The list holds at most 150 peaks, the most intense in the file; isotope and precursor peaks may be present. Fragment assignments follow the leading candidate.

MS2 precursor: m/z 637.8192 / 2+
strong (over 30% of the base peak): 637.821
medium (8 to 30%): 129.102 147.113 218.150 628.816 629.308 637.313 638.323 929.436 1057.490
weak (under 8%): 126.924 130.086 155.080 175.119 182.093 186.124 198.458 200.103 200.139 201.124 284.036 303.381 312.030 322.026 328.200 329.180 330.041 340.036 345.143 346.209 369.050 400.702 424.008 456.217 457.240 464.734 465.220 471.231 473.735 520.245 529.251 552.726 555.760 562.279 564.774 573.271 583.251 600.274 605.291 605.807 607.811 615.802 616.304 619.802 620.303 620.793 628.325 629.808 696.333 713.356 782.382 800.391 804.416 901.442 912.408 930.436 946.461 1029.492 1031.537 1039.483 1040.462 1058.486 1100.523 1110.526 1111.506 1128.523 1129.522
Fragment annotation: 147.113 is y1 +K | 218.150 is y2 +A | 346.209 is y3 +Q | 562.279 is y5 +SE | 804.416 is y7 +EI | 200.103 is b2 +QA | 471.231 is b4 +RD | 600.274 is b5 +E | 713.356 is b6 +I | 800.391 is b7 +S | 400.702 is b7 2+ | 929.436 is b8 +E | 465.220 is b8 2+ | 1057.490 is b9 +Q | 529.251 is b9 2+ | 1128.523 is b10 +A | 564.774 is b10 2+ | 129.102 is y1-H2O | 130.086 is y1-NH3 | 200.139 is y2-H2O | 201.124 is y2-NH3 | 328.200 is y3-H2O | 329.180 is y3-NH3 | 457.240 is y4-H2O | 182.093 is b2-H2O | 583.251 is b5-NH3 | 696.333 is b6-NH3 | 782.382 is b7-H2O | 912.408 is b8-NH3 | 456.217 is b8-H2O 2+ | 1039.483 is b9-H2O | 1040.462 is b9-NH3 | 520.245 is b9-H2O 2+ | 1110.526 is b10-H2O | 1111.506 is b10-NH3 | 555.760 is b10-H2O 2+ | 901.442 is a8 | 1029.492 is a9 | 628.816 is precursor-H2O 2+ | 629.308 is precursor-NH3 2+ | 637.821 is precursor 2+ | 345.143 is int(SEQ) | 629.808 is precursor-NH3 2+ 13C | 638.323 is precursor 2+ 13C | 930.436 is b8 13C | 1058.486 is b9 13C | 1129.522 is b10 13C
Match: QARDEISEQAK
Match confidence: 99%
Modified residues: none | Calculated mass: 1273.6262 Da | Precursor error: -1.9 ppm | Intensity explained: 83% | Bond coverage: 8 of 10 | Protein: Myosin-10 (Myh10, A0A2B4SU04) | Protein positions: 1721-1731 | Protein's organism: Stylophora pistillata

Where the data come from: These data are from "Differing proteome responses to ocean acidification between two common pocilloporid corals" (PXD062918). The sample material stems from Stylophora pistillata. Sample details: material: whole body tissue; treatment: seawater pCO2 ~940 ppm; time: 62 days; medium: seawater at 28 C; method: Q Exactive HF, label-free. The digest was prepared with trypsin. Method used for fragmentation: HCD.